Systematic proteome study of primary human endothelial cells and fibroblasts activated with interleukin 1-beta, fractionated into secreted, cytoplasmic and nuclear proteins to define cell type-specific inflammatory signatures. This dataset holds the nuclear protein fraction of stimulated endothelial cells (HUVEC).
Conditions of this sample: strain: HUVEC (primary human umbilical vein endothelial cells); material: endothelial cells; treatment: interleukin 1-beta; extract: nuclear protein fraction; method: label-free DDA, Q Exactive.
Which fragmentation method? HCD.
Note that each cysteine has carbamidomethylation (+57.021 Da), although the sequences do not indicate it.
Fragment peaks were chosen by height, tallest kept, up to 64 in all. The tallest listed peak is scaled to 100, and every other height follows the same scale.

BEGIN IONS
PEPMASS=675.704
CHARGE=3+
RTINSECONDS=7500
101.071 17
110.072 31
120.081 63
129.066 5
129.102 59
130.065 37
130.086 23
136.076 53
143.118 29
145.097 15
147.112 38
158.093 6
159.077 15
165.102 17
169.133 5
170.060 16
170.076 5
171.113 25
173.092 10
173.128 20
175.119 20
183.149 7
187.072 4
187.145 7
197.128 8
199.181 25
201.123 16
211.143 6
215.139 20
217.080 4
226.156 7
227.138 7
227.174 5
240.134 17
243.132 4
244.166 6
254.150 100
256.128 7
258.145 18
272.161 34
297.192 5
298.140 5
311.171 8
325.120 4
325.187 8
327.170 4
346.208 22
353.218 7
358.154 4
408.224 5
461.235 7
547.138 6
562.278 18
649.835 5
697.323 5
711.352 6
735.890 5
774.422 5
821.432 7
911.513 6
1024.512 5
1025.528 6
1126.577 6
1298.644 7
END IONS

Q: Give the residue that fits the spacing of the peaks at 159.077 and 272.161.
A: The peaks are 113.084 apart, matching leucine or isoleucine (L/I) with residue mass 113.084.

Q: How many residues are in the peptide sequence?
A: Residue count: 20.

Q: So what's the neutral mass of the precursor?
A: 2024.090 Da, which is the difference m/z − 1.00728 multiplied by 3.

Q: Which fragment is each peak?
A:
147.11: y1 +K
346.21: y3 +AQ
461.24: y4 +D
562.28: y5 +T
774.42: y7 +VL
1025.53: y9 +NH
1126.58: y10 +T
1298.64: y12 +TA
649.84: y12^2+
735.89: y14^2+ +TA
159.08: b2 +AS
272.16: b3 +L
129.10: y1-H2O
130.09: y1-NH3
258.15: y2-NH3
254.15: b3-H2O
244.17: a3
101.07: imm. Q
110.07: imm. H

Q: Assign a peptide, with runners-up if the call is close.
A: ASLIGLTATATNHVLTDAQK
How sure: 99%

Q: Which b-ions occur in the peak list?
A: b2 and b3.